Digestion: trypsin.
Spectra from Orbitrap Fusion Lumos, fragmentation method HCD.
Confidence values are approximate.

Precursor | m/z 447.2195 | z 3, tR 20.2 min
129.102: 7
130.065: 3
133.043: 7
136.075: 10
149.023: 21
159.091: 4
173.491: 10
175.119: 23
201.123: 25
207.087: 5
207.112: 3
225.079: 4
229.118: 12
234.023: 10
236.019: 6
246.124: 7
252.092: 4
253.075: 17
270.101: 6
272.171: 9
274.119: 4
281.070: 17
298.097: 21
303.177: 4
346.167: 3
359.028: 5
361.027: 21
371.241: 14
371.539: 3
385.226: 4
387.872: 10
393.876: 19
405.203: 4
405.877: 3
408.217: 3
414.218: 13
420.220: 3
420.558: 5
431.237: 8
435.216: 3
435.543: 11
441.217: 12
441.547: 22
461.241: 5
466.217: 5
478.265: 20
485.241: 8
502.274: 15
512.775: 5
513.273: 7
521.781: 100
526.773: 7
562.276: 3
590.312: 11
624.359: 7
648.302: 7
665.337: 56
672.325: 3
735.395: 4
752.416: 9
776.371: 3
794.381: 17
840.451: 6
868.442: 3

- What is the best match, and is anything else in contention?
  C[+57.0215]HSWQNRPVR
Match confidence: 0.99

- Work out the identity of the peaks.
  - 521.78: y8++
- 175.12: y1
- 441.55: p-NH3+++
- 298.10: b2
- 478.27: y7++
- 393.88: y9+++
- 371.24: y3
- 441.22: p-H2O+++
- 590.31: y9++
- 752.42: y6-NH3
- 513.27: y8-NH3++
- 624.36: y5-NH3
- 133.04: a1
- 270.10: a2
- 512.78: y8-H2O++
- 385.23: y6++
- 159.09: imm W